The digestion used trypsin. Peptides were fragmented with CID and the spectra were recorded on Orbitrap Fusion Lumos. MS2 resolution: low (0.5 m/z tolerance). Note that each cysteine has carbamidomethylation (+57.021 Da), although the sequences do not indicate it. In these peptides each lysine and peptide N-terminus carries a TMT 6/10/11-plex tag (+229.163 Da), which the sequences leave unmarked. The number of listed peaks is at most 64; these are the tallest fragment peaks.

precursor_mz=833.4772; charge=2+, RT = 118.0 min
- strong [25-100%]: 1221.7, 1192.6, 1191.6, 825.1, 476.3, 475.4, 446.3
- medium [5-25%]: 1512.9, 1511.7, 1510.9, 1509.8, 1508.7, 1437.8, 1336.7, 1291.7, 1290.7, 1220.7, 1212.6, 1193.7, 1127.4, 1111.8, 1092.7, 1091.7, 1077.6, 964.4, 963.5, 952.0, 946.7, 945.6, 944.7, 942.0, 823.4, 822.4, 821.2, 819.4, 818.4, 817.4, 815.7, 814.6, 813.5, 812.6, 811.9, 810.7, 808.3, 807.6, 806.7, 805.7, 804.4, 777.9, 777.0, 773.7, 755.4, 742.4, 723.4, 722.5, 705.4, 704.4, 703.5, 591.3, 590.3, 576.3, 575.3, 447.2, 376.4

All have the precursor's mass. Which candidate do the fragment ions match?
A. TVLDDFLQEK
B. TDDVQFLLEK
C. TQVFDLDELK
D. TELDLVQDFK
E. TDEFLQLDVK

(E)
Matched b and y ions stand at 4 for A, 4 for B, 3 for C, 2 for D and 13 for E.

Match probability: 99%
Marked peaks:
- y2, 475.4
- b8, 1191.6
- b2, 446.3
- y1, 376.4
- b4, 722.5
- b6, 963.5
- y8, 1220.7
- b3, 575.3
- b4+i, 723.4
- y4, 703.5
- y7, 1091.7
- y5-NH3, 814.6
- b5-H2O, 817.4
- b9, 1290.7
- a5, 807.6
- y3, 590.3
- b2+i, 447.2
- b3+i, 576.3
- y6, 944.7
- b5-H2O+i, 818.4